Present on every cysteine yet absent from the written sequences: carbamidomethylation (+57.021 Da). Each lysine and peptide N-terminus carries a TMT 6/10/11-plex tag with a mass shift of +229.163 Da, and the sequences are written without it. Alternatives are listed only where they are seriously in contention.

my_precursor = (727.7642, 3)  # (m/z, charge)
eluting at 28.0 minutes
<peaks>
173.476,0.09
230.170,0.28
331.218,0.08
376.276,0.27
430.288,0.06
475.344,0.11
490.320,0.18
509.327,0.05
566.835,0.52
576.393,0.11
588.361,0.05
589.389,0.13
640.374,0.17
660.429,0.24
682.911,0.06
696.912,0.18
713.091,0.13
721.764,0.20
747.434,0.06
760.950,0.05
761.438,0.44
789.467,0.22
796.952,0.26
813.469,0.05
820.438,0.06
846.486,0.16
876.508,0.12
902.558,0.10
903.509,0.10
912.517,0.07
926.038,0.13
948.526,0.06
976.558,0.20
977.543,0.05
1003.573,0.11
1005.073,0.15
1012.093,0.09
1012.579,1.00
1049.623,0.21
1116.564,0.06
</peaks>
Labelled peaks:
mz,ion
230.170,cleaved tag
331.218,b1+
376.276,y1+
430.288,b2+
490.320,y2+
509.327,b5++
566.835,b6++
588.361,internal TEK
589.389,y3+
640.374,b7++
660.429,y4+
696.912,b8++
721.764,parent-H2O+++
761.438,b9++
789.467,y5+
796.952,b10++
846.486,b11++
876.508,y11++
902.558,y6+
903.509,b12++
926.038,y12++
1049.623,y7+
Proposed sequence: TVTEKDFLEAVNK, probability 99%
Modified residues: only the fixed ones; From protein: AAA+ ATPase domain-containing protein (CHLRE_14g625400v5, A8IV67); Taxon: Chlamydomonas reinhardtii

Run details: Biological source: Chlamydomonas reinhardtii. enzyme=trypsin. Which instrument and fragmentation? Orbitrap Fusion and HCD.